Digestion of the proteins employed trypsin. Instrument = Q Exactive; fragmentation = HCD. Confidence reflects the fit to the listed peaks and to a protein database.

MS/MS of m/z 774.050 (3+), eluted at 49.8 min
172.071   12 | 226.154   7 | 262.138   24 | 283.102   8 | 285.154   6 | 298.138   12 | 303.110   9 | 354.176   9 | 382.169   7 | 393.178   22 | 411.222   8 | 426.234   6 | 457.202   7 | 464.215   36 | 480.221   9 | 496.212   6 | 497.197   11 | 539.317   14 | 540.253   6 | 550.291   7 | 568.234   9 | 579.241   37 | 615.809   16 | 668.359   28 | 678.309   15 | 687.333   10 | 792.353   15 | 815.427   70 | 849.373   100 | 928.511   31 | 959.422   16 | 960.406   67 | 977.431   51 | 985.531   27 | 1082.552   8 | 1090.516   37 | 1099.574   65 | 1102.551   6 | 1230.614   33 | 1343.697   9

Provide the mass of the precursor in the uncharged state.
2319.128 Da, calculated as (m/z − 1.00728) × 3.

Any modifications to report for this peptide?
No, nothing to report.

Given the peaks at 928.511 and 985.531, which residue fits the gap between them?
The residue mass of glycine (G) is 57.021, which matches the gap of 57.020.

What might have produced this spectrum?
KPEAIEFIGNMLQGNVDAMDK
Assignment confidence: very strong, 99%
Alternative assignments: -

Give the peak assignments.
849.373 y8, 815.427 b7, 960.406 y9-17, 1099.574 b10, 977.431 y9, 579.241 y5, 1090.516 y10, 464.215 y4, 1230.614 b11, 928.511 b8, 668.359 b6, 985.531 b9, 262.138 y2, 393.178 y3, 615.809 b11^2+, 959.422 y9-18, 678.309 y6, 792.353 y7, 539.317 b5, 172.071 GN internal, 298.138 PEA internal, 687.333 PEAIEF internal, 1343.697 b12, 303.110 GNM internal, 1082.552 b10-17, 411.222 PEAI internal, 550.291 b10^2+, 226.154 b2, 426.234 b4, 285.154 IGN internal